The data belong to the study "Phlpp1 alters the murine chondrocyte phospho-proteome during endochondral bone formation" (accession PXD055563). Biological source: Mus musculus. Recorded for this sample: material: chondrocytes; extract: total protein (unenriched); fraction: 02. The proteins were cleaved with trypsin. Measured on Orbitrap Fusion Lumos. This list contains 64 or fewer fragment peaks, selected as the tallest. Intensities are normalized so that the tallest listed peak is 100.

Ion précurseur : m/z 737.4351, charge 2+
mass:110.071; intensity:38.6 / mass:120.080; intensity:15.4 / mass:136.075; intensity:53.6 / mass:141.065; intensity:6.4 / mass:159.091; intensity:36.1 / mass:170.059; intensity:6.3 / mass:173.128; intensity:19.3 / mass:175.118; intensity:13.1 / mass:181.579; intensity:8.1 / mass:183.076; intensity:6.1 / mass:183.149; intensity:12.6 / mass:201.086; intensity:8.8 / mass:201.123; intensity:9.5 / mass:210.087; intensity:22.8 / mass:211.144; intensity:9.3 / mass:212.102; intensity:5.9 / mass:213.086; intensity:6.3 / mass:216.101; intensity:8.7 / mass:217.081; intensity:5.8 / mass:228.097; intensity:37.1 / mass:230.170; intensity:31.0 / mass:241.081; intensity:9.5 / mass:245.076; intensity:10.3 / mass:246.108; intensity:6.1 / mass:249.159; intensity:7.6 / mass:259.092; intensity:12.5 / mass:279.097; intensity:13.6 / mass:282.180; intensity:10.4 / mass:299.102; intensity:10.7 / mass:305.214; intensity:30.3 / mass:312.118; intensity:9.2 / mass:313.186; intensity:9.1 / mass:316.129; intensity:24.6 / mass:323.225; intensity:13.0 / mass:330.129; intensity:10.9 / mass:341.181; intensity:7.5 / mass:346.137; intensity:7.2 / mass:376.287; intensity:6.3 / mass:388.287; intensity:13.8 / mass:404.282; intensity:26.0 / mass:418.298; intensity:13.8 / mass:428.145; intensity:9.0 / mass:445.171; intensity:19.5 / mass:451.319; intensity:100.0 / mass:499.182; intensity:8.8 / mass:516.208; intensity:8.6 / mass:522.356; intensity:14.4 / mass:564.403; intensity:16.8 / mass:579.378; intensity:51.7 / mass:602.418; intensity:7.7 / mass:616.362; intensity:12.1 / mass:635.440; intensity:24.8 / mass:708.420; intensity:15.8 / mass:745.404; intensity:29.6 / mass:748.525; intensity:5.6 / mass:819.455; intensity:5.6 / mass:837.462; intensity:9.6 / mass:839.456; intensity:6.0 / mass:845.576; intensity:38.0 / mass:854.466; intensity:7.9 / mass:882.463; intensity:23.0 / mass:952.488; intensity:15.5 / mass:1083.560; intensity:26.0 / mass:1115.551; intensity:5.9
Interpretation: WEEAIPLALK(tmtpro), 99%
Elemental formula: C64[13C]7H113N13[15N]2O18
Protein's organism: Mus musculus
Observed mass: 1472.856 Da
Order not fixed by the main ion series: W1-E2
Ions assigned: imm W at 159.091, internal-AIP at 282.180, intact tag at 305.214, internal-EEA-H2O at 312.118, b2+ at 316.129, internal-EEA at 330.129, b3+ at 445.171, y1+ at 451.319, b4+ at 516.208, y2+ at 564.403, y3+ at 635.440, y4+ at 748.525, y5+ at 845.576